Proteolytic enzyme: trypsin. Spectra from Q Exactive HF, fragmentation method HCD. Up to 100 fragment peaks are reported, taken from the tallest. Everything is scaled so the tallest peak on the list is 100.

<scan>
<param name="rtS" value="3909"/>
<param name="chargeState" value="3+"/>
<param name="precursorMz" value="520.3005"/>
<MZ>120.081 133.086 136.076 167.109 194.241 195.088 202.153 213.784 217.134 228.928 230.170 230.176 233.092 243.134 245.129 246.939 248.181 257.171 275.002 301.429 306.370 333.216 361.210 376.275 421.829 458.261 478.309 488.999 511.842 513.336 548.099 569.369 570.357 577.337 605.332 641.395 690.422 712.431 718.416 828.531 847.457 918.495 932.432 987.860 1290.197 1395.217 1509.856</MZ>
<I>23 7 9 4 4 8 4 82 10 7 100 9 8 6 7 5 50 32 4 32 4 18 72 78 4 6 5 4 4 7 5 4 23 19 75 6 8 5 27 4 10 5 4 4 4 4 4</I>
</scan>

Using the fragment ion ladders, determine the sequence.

The precursor ion (m/z 520.3005, charge 3+) has a neutral mass of 1557.880 Da.

Take water plus a proton (19.018) as the start and read the y series from the C-terminus:
y1 376.275: +357.257 = K(+229.16)
y2 513.336: +137.061 = H
y3 570.357: +57.021 = G
y4 641.395: +71.038 = A
y5 712.431: +71.036 = A
Difference between MH+ and the last y ion: 846.46 = a gap of unknown composition

b series (read from the N-terminus; start 1.007, a proton):
b1 361.210: +360.203 = M with the terminal +229.16
b2 458.261: +97.051 = P
b3 605.332: +147.071 = F
b4 718.416: +113.084 = L/I
b5 847.457: +129.041 = E
b6 918.495: +71.038 = A

It matches [TMT6plex]-MPFLEAAGHK[TMT6plex], which is 1557.874 Da by calculation. The steps do not tell L from I, so the letters chosen there are not shown by the ladders.

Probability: 99%
Peak annotations: 376.275: y1+ | 513.336: y2+ | 257.171: y2++ | 570.357: y3+ | 641.395: y4+ | 712.431: y5+ | 361.210: b1+ | 458.261: b2+ | 605.332: b3+ | 718.416: b4+ | 847.457: b5+ | 918.495: b6+ | 333.216: a1+ | 577.337: a3+ | 690.422: a4+ | 195.088: internal GH | 217.134: internal PF-CO | 243.134: internal LE | 245.129: internal PF | 120.081: imm(F) | 230.170: tag ion